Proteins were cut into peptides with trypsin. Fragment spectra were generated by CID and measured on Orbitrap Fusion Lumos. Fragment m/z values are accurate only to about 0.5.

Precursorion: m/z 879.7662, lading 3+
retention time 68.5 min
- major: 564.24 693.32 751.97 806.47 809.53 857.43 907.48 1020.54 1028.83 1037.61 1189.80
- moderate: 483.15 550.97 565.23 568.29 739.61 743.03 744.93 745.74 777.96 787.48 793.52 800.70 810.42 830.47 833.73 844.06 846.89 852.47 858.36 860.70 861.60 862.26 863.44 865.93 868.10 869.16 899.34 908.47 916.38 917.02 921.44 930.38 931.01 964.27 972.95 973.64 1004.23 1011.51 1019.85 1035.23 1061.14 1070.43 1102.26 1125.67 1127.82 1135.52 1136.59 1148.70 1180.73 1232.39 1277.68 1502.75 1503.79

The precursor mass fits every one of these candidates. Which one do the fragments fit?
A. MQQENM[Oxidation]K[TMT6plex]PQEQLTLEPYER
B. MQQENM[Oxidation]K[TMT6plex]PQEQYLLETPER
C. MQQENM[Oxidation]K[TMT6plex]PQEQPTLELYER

The answer is A, MQQENM[Oxidation]K[TMT6plex]PQEQLTLEPYER. Match counts for b and y ions: 24 for A, 17 for B and 18 for C.

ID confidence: 99%
Labelled peaks:
mz,ion
564.24,y4
565.23,y4 13C
568.29,b7^2
693.32,y5
743.03,y12-18^2
751.97,y12^2
806.47,y6
809.53,b11^2
865.93,b12^2
907.48,y7
908.47,y7 13C
916.38,b13^2
930.38,y13^2
972.95,b14^2
1004.23,y14^2
1020.54,y8
1037.61,b15^2
1061.14,y15^2
1125.67,y16^2
1135.52,b7
1136.59,b7 13C
1148.70,y9
1180.73,y17-18^2
1189.80,y17^2
1232.39,b18^2
1277.68,y10
1502.75,y12
1503.79,y12 13C